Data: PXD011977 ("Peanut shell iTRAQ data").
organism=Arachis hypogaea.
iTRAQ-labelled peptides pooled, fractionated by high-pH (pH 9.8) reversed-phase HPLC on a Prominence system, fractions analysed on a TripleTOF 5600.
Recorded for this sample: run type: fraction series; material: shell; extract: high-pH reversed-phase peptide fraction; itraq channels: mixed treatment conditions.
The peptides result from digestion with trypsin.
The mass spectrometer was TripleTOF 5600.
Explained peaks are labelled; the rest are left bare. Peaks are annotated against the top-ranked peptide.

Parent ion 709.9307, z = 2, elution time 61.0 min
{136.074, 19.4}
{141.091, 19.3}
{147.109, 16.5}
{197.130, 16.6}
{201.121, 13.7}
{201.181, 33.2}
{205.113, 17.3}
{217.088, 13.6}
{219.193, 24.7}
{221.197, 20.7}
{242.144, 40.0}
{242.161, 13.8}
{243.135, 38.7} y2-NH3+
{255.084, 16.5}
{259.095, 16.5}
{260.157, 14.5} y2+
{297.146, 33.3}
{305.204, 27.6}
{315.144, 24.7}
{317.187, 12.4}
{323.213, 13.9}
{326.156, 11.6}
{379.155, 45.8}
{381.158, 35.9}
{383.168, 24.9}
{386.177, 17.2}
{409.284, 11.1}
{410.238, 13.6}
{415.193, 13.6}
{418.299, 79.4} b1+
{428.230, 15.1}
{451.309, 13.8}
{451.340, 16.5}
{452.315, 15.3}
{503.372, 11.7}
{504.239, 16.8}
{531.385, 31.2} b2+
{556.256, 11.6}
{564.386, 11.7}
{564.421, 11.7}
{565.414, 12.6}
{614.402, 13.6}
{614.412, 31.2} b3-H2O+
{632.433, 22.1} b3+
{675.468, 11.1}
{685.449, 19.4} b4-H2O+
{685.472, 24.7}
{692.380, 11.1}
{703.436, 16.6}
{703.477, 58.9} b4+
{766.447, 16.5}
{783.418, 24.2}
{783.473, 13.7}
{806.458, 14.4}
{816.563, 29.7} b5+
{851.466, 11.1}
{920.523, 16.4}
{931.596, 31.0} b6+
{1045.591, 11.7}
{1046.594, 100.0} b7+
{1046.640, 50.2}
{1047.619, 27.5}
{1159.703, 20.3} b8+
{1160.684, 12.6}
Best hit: [+304.2054]-LLTALDDLQI
Estimated probability: 99%
Competing matches: n/a
Error: +9.4 ppm
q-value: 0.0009
Precursor neutral mass: 1417.847 Da
Residues the ladder does not order: Q9-I10